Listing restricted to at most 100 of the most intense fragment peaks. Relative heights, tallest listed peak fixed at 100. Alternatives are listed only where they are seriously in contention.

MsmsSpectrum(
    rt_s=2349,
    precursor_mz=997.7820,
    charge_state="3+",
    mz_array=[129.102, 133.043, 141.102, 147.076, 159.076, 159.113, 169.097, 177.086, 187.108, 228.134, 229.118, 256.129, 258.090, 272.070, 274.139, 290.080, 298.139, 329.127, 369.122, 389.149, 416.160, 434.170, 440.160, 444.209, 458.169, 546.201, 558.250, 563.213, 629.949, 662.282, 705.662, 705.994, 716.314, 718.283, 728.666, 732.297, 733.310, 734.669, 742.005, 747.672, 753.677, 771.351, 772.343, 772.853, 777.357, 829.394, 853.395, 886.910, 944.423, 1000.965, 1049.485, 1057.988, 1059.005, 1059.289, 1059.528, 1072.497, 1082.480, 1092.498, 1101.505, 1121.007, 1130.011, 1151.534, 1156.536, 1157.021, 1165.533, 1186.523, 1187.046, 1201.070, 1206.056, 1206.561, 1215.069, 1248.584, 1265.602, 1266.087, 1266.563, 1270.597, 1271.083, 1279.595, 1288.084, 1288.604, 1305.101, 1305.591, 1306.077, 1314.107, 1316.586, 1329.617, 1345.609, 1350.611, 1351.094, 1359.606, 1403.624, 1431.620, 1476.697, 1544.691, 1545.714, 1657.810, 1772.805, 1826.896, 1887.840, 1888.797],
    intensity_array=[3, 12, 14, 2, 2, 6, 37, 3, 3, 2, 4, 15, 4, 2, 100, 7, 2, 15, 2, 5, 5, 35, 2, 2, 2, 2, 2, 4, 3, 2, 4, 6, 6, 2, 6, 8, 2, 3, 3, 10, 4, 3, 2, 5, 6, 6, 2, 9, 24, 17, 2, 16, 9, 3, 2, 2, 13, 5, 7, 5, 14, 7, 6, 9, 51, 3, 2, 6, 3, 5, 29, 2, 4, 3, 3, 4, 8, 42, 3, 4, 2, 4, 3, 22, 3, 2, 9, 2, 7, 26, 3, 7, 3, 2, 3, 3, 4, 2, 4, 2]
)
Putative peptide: SVGC[+57.0215]NVDGRHPHDIIDDINSGAVEC[+57.0215]PAS (confident)
Modified residues: carbamidomethylation on C4 and carbamidomethylation on C25
Calculated monoisotopic mass: 2990.3247 Da
Intensity explained: 76%
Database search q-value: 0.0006
Protein match: Large ribosomal subunit protein uL11 (RPL12, P30050)
Species: Homo sapiens
Order not shown by the fragments: S1-V2, G3-D7, G8-H10, P11-H12, A27-S28
What each peak is:
133.043 → C(cam) immonium
159.076 → y2-H2O
159.113 → a2
169.097 → b2-H2O
177.086 → y2
187.108 → b2
228.134 → IN internal
229.118 → DI internal
256.129 → y3-H2O
258.090 → C[+57.0215]P internal
272.070 → EC[+57.0215]-H2O internal
274.139 → y3
290.080 → EC[+57.0215] internal
329.127 → C[+57.0215]PA internal
389.149 → VEC[+57.0215] internal
416.160 → y4-H2O
434.170 → y4
458.169 → EC[+57.0215]PA internal
563.213 → y5
662.282 → y6
716.314 → b13^2+
732.297 → b7
733.310 → y7
772.853 → b14^2+
829.394 → b15^2+
886.910 → b16^2+
944.423 → b17^2+
1000.965 → b18^2+
1057.988 → b19^2+
1082.480 → b10
1092.498 → b20-H2O^2+
1101.505 → b20^2+
1121.007 → b21-H2O^2+
1130.011 → b21^2+
1156.536 → b22-H2O^2+
1157.021 → b22-NH3^2+
1165.533 → b22^2+
1206.056 → b23-H2O^2+
1206.561 → b23-NH3^2+
1215.069 → b23^2+
1271.083 → b24-NH3^2+
1279.595 → b24^2+
1288.604 → a12
1316.586 → b12
1350.611 → b25-H2O^2+
1351.094 → b25-NH3^2+
1359.606 → b25^2+
1403.624 → a13
1431.620 → b13
1544.691 → b14
1772.805 → b16
1887.840 → b17

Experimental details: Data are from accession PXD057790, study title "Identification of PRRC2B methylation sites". This one is from Homo sapiens. Sample conditions: strain: HEK 293T; extract: chymotrypsin digest. Digestion of the proteins employed chymotrypsin. Instrument = Q Exactive; fragmentation = HCD.